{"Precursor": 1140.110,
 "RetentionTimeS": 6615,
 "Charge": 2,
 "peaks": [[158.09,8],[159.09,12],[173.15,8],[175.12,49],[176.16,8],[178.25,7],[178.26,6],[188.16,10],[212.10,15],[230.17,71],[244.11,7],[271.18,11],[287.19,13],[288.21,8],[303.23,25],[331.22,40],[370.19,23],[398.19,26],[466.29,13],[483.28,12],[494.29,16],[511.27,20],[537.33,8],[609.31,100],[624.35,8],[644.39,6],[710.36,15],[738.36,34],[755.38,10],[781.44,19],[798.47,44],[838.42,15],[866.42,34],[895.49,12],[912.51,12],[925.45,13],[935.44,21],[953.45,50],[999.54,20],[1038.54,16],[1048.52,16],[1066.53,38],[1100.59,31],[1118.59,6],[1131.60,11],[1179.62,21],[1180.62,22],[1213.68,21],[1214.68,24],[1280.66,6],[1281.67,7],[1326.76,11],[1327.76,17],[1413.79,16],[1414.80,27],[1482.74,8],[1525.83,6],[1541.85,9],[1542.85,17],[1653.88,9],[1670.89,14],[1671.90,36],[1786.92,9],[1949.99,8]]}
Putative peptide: (tmt)-TYDEQSLITSNPGGWLLR
Match confidence: high
Modifications: a TMT 6/10/11-plex tag on the N-terminus | Chemical formula: C99[13C]4H160N25[15N]O32 | Theoretical neutral mass: 2278.1797 Da | Matched intensity: 84% | Backbone bonds with an ion: 14 of 17 | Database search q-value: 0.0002 | From protein: Cephalosporin hydroxylase (Dhaf_4184, B8FTV0) | Precursor neutral mass: 2278.205 Da | Order not fixed by the main ion series: P12-G13, G14-L16
Matched peaks: 175.12 y1+ +R | 288.21 y2+ +L | 644.39 y5+ +GWL | 798.47 y7+ +PG | 912.51 y8+ +N | 999.54 y9+ +S | 1100.59 y10+ +T | 1213.68 y11+ +I | 1326.76 y12+ +L | 1413.79 y13+ +S | 1541.85 y14+ +Q | 1670.89 y15+ +E | 331.22 b1+ +(tmt)-T | 494.29 b2+ +Y | 609.31 b3+ +D | 738.36 b4+ +E | 866.42 b5+ +Q | 953.45 b6+ +S | 1066.53 b7+ +L | 1179.62 b8+ +I | 1280.66 b9+ +T | 158.09 y1-NH3+ | 271.18 y2-NH3+ | 781.44 y7-NH3+ | 895.49 y8-NH3+ | 1653.88 y15-NH3+ | 935.44 b6-H2O+ | 1048.52 b7-H2O+ | 303.23 a1+ | 466.29 a2+ | 710.36 a4+ | 838.42 a5+ | 925.45 a6+ | 1038.54 a7+ | 1131.60 parent-NH3++ | 212.10 int(NP) | 244.11 int(GW) | 398.19 int(PGGW) | 511.27 int(PGGWL) | 624.35 int(PGGWLL) | 159.09 immonium W | 230.17 intact tag | 1180.62 b8+ 13C | 1214.68 y11+ 13C | 1281.67 b9+ 13C | 1327.76 y12+ 13C | 1414.80 y13+ 13C

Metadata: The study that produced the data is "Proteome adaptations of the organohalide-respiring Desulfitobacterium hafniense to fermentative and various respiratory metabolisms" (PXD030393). Organism of origin: Desulfitobacterium hafniense DCB-2. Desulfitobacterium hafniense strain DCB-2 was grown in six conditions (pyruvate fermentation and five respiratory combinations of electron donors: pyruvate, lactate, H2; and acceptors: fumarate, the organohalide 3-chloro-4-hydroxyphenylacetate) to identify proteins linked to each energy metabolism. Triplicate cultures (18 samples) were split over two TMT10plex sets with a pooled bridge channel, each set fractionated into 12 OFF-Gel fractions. Cell pellets sonicated, SDS-solubilised, FASP digestion with Lys-C/trypsin, TMT10plex labelling, pooled, OFF-Gel fractionation into 12 fractions; nano RP C18 LC on Orbitrap Fusion Lumos, top-speed DDA with HCD. Sample details: strain: DCB-2; material: cells; extract: OFF-Gel peptide fraction; fraction: 01. Digestion protease: trypsin. Fragmentation: HCD; instrument: Orbitrap Fusion Lumos.